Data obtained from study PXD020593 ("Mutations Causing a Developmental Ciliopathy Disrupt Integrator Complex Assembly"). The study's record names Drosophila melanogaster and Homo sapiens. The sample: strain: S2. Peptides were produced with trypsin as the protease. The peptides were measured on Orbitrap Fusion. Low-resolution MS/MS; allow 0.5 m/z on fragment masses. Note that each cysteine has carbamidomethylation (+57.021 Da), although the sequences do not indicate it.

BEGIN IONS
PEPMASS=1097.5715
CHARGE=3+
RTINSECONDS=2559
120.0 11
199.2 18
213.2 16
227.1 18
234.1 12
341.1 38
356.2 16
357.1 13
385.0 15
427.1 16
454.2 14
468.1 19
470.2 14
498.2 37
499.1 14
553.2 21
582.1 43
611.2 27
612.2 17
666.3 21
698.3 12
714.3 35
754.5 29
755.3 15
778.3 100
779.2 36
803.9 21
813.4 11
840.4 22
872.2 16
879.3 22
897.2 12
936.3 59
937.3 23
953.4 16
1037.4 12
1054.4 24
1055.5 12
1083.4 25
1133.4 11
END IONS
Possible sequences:
1. LIEAALNDLTPDQIVLFVQNFGTPVNSM[Oxidation]SK (0.99)
Formula: C147H236N36O47S; Monoisotopic mass: 3289.6904 Da; Explained intensity: 73%; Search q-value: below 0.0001; Source protein: Integrator complex subunit 1 (IntS1, Q9W1C5); Position in protein: 1163-1192; Organism: Drosophila melanogaster
Annotated peaks: immonium F = 120.0, b2 = 227.1, y2 = 234.1, y6++ = 341.1, b3 = 356.2, b4 = 427.1, y4 = 468.1, a5 = 470.2, b5 = 498.2, b5 iso1 = 499.1, y5 = 582.1, b6 = 611.2, b14++ = 754.5, y7 = 778.3, y7 iso1 = 779.2, b15++ = 803.9, b8 = 840.4, y8 = 879.3, y9 = 936.3, y9 iso1 = 937.3, b9 = 953.4, b10-NH3 = 1037.4, b10 = 1054.4, b10 iso1 = 1055.5, y10 = 1083.4